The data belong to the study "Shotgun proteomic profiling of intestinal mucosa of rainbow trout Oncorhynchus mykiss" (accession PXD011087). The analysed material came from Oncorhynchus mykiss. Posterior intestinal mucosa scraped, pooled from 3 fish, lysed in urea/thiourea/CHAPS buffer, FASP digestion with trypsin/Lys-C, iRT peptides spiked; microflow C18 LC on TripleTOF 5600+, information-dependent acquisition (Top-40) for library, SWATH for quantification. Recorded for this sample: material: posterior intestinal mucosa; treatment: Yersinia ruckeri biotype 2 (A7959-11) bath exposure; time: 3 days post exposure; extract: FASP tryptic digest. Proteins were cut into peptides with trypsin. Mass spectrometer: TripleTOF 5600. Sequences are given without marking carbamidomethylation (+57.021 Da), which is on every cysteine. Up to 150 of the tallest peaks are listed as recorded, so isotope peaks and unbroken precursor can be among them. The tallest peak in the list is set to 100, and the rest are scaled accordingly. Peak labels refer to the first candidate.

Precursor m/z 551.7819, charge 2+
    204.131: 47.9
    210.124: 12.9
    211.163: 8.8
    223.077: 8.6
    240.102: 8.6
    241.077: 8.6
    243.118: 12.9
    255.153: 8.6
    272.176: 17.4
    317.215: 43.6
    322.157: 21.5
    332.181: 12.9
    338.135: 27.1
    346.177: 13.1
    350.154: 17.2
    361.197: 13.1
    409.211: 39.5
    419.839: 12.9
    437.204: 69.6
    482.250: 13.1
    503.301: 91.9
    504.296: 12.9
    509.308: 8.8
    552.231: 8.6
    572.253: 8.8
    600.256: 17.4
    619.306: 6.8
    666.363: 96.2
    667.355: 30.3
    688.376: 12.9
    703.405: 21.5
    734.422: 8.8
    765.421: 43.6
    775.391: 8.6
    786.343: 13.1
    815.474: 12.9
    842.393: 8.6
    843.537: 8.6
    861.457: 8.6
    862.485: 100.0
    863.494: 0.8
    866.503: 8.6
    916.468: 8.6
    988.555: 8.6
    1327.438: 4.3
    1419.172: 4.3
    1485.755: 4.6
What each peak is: 204.131 -> y2 +GK | 317.215 -> y3 +L | 503.301 -> y4 +W | 666.363 -> y5 +Y | 765.421 -> y6 +V | 862.485 -> y7 +P | 338.135 -> b3 +(pyro)-QEP | 437.204 -> b4 +V | 600.256 -> b5 +Y | 786.343 -> b6 +W | 863.494 -> y7 isotope
Best candidate: (pyro)-QEPVYWLGK
Est. probability: 99%
Mods: cyclisation to pyroglutamate on the N-terminus
Formula: C54H75N11O14
Monoisotopic mass: 1101.5495 Da
Mass error: -0.2 ppm
Explained intensity: 56%
Backbone bonds with an ion: 6 of 8
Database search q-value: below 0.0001
Neutral mass: 1101.549 Da